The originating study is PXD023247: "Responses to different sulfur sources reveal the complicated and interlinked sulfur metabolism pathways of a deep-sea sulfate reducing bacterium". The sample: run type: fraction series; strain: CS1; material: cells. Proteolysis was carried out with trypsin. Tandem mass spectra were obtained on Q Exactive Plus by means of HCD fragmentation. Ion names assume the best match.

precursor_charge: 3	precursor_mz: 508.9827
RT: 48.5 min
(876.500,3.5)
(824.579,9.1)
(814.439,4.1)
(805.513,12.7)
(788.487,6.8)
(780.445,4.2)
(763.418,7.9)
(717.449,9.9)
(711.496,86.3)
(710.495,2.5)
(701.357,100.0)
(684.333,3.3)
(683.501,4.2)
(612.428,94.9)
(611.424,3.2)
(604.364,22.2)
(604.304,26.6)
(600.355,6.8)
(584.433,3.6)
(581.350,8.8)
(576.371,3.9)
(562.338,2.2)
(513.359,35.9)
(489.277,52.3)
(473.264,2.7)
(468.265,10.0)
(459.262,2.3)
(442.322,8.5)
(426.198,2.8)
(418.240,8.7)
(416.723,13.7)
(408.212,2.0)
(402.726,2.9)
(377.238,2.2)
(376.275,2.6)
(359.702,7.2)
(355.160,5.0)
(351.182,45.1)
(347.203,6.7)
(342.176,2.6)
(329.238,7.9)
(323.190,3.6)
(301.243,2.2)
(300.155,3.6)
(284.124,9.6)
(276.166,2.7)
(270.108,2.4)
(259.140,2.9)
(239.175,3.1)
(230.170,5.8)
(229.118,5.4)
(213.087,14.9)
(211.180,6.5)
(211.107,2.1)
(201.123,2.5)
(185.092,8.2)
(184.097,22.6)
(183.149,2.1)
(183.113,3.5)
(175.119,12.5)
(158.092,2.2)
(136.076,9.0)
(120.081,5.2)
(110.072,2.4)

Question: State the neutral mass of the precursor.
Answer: 1523.926 Da, i.e. (m/z − 1.00728) × 3.

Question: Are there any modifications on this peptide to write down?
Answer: Yes. On the peptide: a TMT 6/10/11-plex tag on the N-terminus.

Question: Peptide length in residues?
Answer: Length: 13 residues.

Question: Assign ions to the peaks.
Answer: [(175.12, "y1 +R"), (276.17, "y2 +T"), (347.20, "y3 +A"), (418.24, "y4 +A"), (489.28, "y5 +A"), (604.30, "y6 +D"), (701.36, "y7 +P"), (351.18, "y7++"), (814.44, "y8 +I"), (329.24, "b1 +(tmt)-V"), (442.32, "b2 +L"), (513.36, "b3 +A"), (612.43, "b4 +V"), (711.50, "b5 +V"), (824.58, "b6 +I"), (158.09, "y1-NH3"), (259.14, "y2-NH3"), (684.33, "y7-NH3"), (342.18, "y7-H2O++"), (301.24, "a1"), (584.43, "a4"), (683.50, "a5"), (185.09, "int(PD-CO)"), (213.09, "int(PD)"), (284.12, "int(PDA)"), (355.16, "int(PDAA)"), (426.20, "int(PDAAA)"), (230.17, "tag ion")]

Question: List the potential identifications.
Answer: (tmt)-VLAVVIPDAAATR
Probability: 99%
Alternatives: none

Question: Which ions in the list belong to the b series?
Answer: b1, b2, b3, b4, b5 and b6.

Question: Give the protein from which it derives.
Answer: Potassium transporter KefB (E8L03_20245, A0ABX6NKB2), residues 477 to 489.

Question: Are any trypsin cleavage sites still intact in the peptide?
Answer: No.